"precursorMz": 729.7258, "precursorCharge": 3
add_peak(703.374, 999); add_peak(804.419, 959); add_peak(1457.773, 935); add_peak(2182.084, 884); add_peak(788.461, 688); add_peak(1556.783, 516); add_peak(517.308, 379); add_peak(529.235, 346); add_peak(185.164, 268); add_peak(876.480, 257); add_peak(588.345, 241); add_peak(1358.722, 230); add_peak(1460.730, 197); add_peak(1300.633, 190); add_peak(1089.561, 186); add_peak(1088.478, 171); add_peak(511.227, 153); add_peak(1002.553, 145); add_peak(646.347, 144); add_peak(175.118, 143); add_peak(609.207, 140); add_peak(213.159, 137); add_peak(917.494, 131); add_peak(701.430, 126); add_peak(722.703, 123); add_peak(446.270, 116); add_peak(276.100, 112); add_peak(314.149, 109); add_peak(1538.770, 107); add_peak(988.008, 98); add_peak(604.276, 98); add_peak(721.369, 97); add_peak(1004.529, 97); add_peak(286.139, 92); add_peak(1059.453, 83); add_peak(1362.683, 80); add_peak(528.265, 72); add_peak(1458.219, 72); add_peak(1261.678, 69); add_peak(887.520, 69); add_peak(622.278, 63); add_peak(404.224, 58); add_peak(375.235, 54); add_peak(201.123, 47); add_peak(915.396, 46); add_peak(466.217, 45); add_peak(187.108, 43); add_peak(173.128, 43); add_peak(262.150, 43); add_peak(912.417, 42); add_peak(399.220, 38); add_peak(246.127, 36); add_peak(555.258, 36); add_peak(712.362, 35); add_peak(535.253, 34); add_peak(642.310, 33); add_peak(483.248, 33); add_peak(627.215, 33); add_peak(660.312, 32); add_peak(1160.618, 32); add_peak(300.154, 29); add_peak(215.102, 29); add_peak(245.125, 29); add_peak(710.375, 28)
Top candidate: VITGGKSVEDAQDVSLALTQR, probable
Modified residues: none | Formula: C92H159N27O34 | Calculated mass: 2186.1543 Da | Explained intensity: 23% | Bonds covered: 9 of 20 | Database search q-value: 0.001 | Source protein: Collagen alpha-3(VI) chain (COL6A3, P12111) | Position in protein: 1749-1769 | Organism: Homo sapiens | Stretches of unproven order: V1-I2, T3-Q12, T19-Q20
Peak identities:
ion	m/z
y1	175.118
a2	185.164
b2	213.159
y3	404.224
y4	517.308
y5	588.345
b13-NH3 2+	642.310
y6	701.430
y7	788.461
y8	887.520
y19 2+	988.008
y9	1002.553
b13	1300.633

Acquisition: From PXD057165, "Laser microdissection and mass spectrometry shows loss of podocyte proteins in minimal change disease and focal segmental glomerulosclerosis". The sample comes from Homo sapiens. Proteins were proteolysed with trypsin. The peptides were measured on Q Exactive.